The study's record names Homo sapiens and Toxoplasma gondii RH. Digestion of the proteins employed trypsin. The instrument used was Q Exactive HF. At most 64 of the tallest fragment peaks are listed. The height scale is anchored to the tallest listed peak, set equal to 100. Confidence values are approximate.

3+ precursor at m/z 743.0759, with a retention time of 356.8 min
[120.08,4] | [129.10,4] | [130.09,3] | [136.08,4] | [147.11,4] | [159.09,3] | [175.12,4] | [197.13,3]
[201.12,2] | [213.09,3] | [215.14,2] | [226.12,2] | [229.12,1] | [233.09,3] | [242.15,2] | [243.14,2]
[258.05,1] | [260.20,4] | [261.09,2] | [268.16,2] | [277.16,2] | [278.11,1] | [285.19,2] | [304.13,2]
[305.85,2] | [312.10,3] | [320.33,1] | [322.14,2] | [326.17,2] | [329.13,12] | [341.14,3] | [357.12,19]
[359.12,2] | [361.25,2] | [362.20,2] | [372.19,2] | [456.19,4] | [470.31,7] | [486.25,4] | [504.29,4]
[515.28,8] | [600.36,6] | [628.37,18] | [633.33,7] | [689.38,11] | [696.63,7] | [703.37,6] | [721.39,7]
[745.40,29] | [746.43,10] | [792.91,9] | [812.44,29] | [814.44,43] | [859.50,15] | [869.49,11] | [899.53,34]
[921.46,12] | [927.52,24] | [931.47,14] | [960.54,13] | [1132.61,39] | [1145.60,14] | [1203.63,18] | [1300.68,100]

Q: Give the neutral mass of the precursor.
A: First m/z − 1.00728, then × 3: 2226.206 Da.

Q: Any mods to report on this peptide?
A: No modification to report.

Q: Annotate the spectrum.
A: 175.12 [y(1)] | 504.29 [y(4)] | 633.33 [y(5)] | 746.43 [y(6)] | 859.50 [y(7)] | 960.54 [y(8)] | 1132.61 [y(10)] | 1203.63 [y(11)] | 1300.68 [y(12)] | 515.28 [b(4)] | 628.37 [b(5)] | 814.44 [b(6)] | 927.52 [b(7)] | 600.36 [a(5)] | 899.53 [a(7)] | 197.13 [int TL-H2O] | 215.14 [int TL] | 226.12 [int PAG] | 233.09 [int EM-CO] | 242.15 [int QL] | 243.14 [int LE] | 261.09 [int EM] | 341.14 [int PAGD] | 159.09 [imm. W]

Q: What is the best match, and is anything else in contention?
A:
1) RVMQLWLPAGDTLLEMVVR - 0.99

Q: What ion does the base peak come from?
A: That peak, m/z 1300.68, is y(12): the last 12 residues (PAGDTLLEMVVR), charge 1+.

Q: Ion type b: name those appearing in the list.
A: b4, b5, b6 and b7.

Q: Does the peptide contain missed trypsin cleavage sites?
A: Count: 1. Location: after R1.